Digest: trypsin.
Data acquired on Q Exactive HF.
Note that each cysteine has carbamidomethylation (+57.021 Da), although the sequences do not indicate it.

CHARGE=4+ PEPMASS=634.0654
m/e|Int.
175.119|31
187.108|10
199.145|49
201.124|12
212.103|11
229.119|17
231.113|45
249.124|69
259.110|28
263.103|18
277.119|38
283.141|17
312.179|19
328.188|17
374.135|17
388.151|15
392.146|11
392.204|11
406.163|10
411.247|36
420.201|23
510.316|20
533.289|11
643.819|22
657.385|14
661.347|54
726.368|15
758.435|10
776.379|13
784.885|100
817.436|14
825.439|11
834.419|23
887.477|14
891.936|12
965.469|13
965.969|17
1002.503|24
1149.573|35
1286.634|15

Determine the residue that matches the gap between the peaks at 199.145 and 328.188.
Observed 129.043, residue mass 129.043, matched to glutamate (E).

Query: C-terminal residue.
R = arginine.

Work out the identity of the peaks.
y1 at 175.119, y2 at 312.179, y3 at 411.247, y4 at 510.316, y5 at 657.385, y6 at 758.435, y7 at 887.477, y8 at 1002.503, y9 at 1149.573, y10 at 1286.634, y10^2+ at 643.819, y13^2+ at 784.885, y14^2+ at 834.419, y15^2+ at 891.936, b2 at 199.145, b3 at 328.188, b8 at 965.469, y13-NH3^2+ at 776.379, internal VE-CO at 201.124, internal PN at 212.103, internal VE at 229.119, internal TF-H2O at 231.113, internal TF at 249.124, internal EF-H2O at 259.110, internal FD at 263.103, internal EF at 277.119, internal PNA at 283.141, internal EFD-H2O at 374.135, internal EFE-H2O at 388.151, internal EFD at 392.146, internal EFE at 406.163, internal PNAH at 420.201

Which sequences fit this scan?
VVEFEFDVPNAHFDETFVVHR
Estimated confidence: firm

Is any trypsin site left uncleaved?
No.

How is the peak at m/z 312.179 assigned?
It is y2 at m/z 312.179: the last 2 residues (HR), charge 1+.

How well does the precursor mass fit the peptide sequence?
The computed m/z is 634.0591; the error is therefore +9.9 ppm.